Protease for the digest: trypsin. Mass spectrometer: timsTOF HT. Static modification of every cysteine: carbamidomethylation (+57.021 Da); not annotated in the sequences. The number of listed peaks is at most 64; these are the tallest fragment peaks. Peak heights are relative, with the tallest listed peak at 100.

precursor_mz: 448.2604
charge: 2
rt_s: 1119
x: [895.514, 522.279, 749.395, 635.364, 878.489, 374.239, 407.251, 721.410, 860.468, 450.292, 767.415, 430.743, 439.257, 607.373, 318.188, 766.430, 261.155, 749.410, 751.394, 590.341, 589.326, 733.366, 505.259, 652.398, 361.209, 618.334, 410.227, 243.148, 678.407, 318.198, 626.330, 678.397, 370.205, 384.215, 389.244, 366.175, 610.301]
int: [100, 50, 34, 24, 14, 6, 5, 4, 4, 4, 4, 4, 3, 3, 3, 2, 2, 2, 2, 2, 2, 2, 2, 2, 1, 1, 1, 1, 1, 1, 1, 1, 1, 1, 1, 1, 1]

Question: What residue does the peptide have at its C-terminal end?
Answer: Lysine (K).

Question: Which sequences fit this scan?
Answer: RLHDINK [very strong]

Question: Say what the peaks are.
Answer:
261.155	y2
374.239	y3
626.330	y5
370.205	y6^2
407.251	b3
522.279	b4
635.364	b5
318.188	b5^2
749.410	b6
243.148	y2-H2O
721.410	y6-H2O
361.209	y6-H2O^2
389.244	b3-H2O
505.259	b4-NH3
618.334	b5-NH3
607.373	a5
439.257	parent-H2O^2
895.514	parent